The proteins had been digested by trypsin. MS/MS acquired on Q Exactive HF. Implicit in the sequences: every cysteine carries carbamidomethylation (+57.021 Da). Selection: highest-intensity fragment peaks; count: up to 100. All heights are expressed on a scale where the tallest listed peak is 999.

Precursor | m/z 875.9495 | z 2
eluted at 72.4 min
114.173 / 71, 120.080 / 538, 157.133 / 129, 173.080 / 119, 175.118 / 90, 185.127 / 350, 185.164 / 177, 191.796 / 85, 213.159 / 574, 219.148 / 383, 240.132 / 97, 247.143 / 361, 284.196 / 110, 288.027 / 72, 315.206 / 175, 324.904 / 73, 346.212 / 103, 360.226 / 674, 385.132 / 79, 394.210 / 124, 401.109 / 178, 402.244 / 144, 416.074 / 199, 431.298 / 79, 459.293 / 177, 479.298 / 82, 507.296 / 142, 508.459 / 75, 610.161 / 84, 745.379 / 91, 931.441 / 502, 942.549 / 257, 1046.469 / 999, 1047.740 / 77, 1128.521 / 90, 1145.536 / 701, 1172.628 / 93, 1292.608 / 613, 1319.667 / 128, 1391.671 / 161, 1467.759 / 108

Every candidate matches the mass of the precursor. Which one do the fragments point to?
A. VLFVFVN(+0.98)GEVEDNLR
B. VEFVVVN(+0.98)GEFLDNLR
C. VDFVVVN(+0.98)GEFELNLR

Best fit: A

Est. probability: 90%
Annotation: 1046.469 is y9+ | 1145.536 is y10+ | 360.226 is b3+ | 1292.608 is y11+ | 213.159 is b2+ | 120.080 is imm(F) | 931.441 is y8+ | 219.148 is FV-CO internal | 247.143 is FV internal | 185.164 is a2+ | 459.293 is b4+ | 1391.671 is y12+ | 402.244 is y3+ | 507.296 is LFVF internal | 394.210 is FVF internal | 346.212 is VFV internal | 745.379 is y6+ | 175.118 is y1+ | 431.298 is a4+